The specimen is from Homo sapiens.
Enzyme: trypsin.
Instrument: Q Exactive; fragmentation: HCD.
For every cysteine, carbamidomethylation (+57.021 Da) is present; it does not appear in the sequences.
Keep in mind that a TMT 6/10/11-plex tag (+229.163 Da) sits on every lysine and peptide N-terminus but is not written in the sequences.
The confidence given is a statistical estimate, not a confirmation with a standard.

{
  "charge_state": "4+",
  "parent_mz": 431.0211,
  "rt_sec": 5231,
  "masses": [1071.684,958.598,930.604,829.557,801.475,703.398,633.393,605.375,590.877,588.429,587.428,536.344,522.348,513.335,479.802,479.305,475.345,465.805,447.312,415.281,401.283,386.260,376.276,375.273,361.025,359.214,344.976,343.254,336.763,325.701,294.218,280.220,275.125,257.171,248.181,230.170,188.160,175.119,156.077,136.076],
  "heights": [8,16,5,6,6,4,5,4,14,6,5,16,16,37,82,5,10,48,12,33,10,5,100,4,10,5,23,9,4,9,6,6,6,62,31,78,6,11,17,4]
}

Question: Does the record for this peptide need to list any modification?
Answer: No, there is none to report.

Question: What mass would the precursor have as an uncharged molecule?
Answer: The value is 1720.055 Da, the product of (m/z − 1.00728) and 4.

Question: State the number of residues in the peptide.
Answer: Peptide length = 8 residues.

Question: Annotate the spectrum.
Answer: 376.276 (y1), 513.335 (y2), 257.171 (y2^2), 325.701 (y3^2), 587.428 (b1), 294.218 (b1^2), 829.557 (b3), 415.281 (b3^2), 958.598 (b4), 479.802 (b4^2), 1071.684 (b5), 536.344 (b5^2), 930.604 (a4), 275.125 (internal HH), 230.170 (whole tag)

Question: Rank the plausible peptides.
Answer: KLEELHHK, probability 99%

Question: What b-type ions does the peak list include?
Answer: b1, b3, b4 and b5.

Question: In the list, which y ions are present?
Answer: y1, y2 and y3.

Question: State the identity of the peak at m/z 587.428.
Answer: m/z 587.428 is identified as b1, representing the first residue (K), charge 1+.